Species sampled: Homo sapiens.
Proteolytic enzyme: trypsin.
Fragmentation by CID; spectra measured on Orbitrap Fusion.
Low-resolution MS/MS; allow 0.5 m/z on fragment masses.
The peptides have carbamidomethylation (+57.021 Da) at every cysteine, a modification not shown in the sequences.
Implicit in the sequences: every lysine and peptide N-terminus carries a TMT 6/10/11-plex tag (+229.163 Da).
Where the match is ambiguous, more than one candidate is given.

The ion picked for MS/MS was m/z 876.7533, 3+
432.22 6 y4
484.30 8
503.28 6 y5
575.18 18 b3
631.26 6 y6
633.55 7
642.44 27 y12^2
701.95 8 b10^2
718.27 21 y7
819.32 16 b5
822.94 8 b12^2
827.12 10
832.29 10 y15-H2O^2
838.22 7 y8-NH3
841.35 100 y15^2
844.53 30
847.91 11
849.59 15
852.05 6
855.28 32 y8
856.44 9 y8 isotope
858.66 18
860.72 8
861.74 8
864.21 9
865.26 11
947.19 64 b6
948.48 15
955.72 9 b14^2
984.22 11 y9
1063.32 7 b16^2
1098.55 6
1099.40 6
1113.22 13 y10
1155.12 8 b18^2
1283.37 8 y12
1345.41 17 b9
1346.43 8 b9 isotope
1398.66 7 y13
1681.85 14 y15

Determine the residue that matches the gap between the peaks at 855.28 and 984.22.
With a residue mass of 129.04, glutamate (E) matches the gap of 128.94.

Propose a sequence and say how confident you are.
QGCPFQPWDGLEEHSQALSGR - secure, 99%

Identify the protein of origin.
DNA dC->dU-editing enzyme APOBEC-3B (APOBEC3B, Q9UH17), residues 352 to 372.

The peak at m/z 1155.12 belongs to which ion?
m/z 1155.12 represents b18^2, namely the first 18 residues (QGCPFQPWDGLEEHSQAL), charge 2+.

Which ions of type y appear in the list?
y4, y5, y6, y7, y8, y9, y10, y12, y13 and y15.

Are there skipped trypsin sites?
Zero missed sites.